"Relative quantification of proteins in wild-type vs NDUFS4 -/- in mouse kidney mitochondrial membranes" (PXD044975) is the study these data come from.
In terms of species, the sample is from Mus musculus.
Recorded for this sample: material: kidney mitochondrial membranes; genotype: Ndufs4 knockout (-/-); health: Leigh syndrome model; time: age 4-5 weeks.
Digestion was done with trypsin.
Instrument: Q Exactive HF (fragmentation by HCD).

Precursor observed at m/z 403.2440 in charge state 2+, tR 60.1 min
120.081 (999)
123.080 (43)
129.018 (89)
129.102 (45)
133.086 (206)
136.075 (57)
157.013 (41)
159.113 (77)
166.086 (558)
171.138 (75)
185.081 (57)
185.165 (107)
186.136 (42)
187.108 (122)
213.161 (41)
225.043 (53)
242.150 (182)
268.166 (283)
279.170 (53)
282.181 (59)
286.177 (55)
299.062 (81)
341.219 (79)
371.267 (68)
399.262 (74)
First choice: VSVIQLF
Confidence in the match: 0.50
Other candidates: VSVLQLF, probability 0.50
Measured neutral mass: 804.473 Da
Fragment matches (first sequence):
120.081 → immonium F
159.113 → a2
166.086 → y1
185.165 → int. VI-CO
187.108 → b2
213.161 → int. VI
242.150 → int. IQ
268.166 → b3-H2O
279.170 → y2
286.177 → b3
341.219 → int. VIQ
371.267 → a4
399.262 → b4